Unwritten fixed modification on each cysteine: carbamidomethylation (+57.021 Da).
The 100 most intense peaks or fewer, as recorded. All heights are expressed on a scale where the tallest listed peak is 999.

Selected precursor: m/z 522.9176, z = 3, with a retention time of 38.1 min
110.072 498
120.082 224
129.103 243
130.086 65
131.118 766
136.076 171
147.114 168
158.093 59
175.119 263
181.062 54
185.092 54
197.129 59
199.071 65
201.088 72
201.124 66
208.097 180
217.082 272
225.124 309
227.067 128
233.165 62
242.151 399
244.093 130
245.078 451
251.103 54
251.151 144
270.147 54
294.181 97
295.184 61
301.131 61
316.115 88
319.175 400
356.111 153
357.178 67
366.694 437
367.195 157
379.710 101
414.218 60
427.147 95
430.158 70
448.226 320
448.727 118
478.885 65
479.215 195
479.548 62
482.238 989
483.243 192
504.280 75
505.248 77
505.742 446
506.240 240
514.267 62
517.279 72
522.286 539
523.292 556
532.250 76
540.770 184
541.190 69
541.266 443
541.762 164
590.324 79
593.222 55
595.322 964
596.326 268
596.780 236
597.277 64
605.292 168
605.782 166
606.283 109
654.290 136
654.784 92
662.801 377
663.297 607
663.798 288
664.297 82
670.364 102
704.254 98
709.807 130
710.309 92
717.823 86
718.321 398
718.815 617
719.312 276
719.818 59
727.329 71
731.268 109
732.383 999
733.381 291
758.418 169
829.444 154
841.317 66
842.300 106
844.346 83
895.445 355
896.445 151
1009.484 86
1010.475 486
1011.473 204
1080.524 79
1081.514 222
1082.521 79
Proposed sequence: LQDEAN[Deamidated]YHLYGSR
Reliability: 0.90
Next best: LQDEANYHLYGSR picked at isotope +1 - 0.05
The extra dalton could be deamidation or an isotope peak.
Mods: deamidation on N6
Calculated mass: 1565.7110 Da
Bonds covered: 11 of 12
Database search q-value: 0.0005
Organism: Homo sapiens
Measured neutral mass: 1565.731 Da
Fragment matches, assuming the first:
y1 +R	175.12
y3 +GS	319.18
y4 +Y	482.24
y5 +L	595.32
y6 +H	732.38
y6^2	366.69
y7 +Y	895.45
y7^2	448.23
y8 +N[Deamidated]	1010.48
y8^2	505.74
y9 +A	1081.51
y9^2	541.27
y10^2 +E	605.78
y11^2 +D	663.30
y12^2 +Q	727.33
b2 +LQ	242.15
b3 +D	357.18
y1-NH3	158.09
y9-H2O^2	532.25
y10-H2O^2	596.78
y11-H2O^2	654.29
y12-H2O^2	718.32
y12-NH3^2	718.82
b2-NH3	225.12
EA internal	201.09
DE-CO internal	217.08
DE-H2O internal	227.07
QD internal	244.09
DE internal	245.08
HL internal	251.15
YH internal	301.13
DEA internal	316.12
YHL internal	414.22
imm(H)	110.07
imm(Y)	136.08
y6^2 isotope	367.20
y7^2 isotope	448.73
y4 isotope	483.24
y8^2 isotope	506.24
y5 isotope	596.33
y10-H2O^2 isotope	597.28
y10^2 isotope	606.28
y11^2 isotope	663.80
y11^2 2nd isotope	664.30
y12-NH3^2 isotope	719.31
y12-NH3^2 2nd isotope	719.82
y6 isotope	733.38
y7 isotope	896.45
y8 isotope	1011.47
y9 isotope	1082.52

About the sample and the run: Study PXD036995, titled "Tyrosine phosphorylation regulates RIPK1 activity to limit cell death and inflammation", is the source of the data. Taxonomy: Homo sapiens. Sample details: strain: HEK293T; material: cells; genotype: overexpression of Flag-tagged human RIPK1; treatment: anti-Flag pull-down of Flag-RIPK1; extract: anti-Flag immunoprecipitate, in-gel tryptic digest. For digestion, trypsin was used. Peptides were fragmented with HCD and the spectra were recorded on Orbitrap Fusion.